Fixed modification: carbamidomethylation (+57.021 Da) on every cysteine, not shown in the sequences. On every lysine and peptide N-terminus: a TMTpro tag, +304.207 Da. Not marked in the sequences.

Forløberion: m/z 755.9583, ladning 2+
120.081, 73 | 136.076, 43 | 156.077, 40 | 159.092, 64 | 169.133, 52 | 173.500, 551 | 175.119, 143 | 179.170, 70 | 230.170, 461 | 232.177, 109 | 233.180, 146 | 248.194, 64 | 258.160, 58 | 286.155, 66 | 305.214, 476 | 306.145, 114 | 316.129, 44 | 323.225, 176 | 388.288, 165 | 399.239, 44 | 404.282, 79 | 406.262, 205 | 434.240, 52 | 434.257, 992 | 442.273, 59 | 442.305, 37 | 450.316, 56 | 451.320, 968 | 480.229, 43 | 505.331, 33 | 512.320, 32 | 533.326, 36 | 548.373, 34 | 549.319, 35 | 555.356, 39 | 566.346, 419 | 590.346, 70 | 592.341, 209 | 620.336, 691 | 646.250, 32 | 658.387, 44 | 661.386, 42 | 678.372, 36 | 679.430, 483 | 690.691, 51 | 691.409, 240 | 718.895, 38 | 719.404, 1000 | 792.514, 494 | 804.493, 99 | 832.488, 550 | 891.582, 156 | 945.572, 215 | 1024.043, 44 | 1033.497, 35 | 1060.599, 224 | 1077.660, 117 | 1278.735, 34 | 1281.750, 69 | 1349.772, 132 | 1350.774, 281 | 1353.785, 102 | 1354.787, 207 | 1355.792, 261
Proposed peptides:
1. EWVIIDK 0.50
2. EWVLLDK 0.50
Leucine and isoleucine cannot be told apart here.
Fragment ions (top candidate): 159.092: imm. W, 258.160: int(WV-CO), 286.155: int(WV), 305.214: intact tag, 399.239: int(WVI), 406.262: a1, 434.257: b1, 451.320: y1, 512.320: int(WVII), 549.319: y2-NH3, 566.346: y2, 592.341: a2, 620.336: b2, 679.430: y3, 691.409: a3, 719.404: b3, 792.514: y4, 804.493: a4, 832.488: b4, 891.582: y5, 945.572: b5, 1060.599: b6, 1077.660: y6

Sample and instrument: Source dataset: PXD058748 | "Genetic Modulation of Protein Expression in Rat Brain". The sample material stems from Rattus norvegicus. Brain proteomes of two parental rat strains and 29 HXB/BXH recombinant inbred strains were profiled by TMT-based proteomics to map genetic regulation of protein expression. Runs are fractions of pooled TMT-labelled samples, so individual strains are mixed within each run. Experimental condition: material: whole brain. The proteins had been digested by trypsin. Data were collected with HCD fragmentation on Orbitrap Fusion.